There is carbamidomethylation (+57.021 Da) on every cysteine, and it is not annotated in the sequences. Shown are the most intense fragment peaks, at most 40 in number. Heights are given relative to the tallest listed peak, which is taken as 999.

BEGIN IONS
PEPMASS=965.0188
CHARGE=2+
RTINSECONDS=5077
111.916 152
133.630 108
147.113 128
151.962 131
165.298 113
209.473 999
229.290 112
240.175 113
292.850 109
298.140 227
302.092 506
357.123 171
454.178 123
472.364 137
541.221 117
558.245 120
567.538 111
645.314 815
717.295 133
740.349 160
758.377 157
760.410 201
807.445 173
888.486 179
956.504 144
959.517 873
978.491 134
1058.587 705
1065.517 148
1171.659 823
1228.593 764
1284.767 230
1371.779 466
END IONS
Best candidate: DSLNQSIIVAQEAADKVK
Chance of being right: 0.99
Modifications: none
Explained intensity: 49%
Protein: Cell division protein DivIVA (BSQ49_07445, A0A3Q8CYT3)
Protein positions: 65-82
Protein's organism: Liquorilactobacillus hordei
Stretches of unproven order: D1-L3, N4-Q5, E12-V17
Ion assignments: y1 at 147.113, b3-H2O at 298.140, b5-NH3 at 541.221, b5 at 558.245, b7-H2O at 740.349, b7 at 758.377, y7 at 760.410, y15^2+ at 807.445, y8 at 888.486, precursor-NH3^2+ at 956.504, y9 at 959.517, y10 at 1058.587, y11 at 1171.659, y12 at 1284.767, y13 at 1371.779

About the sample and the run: Sample details: organism: Liquorilactobacillus hordei; strain: TMW 1.1822; material: whole culture cells; treatment: none (single culture); time: 10 hour; medium: water kefir medium. Digest: trypsin. The measurements used Q Exactive HF as the mass spectrometer and HCD for fragmentation.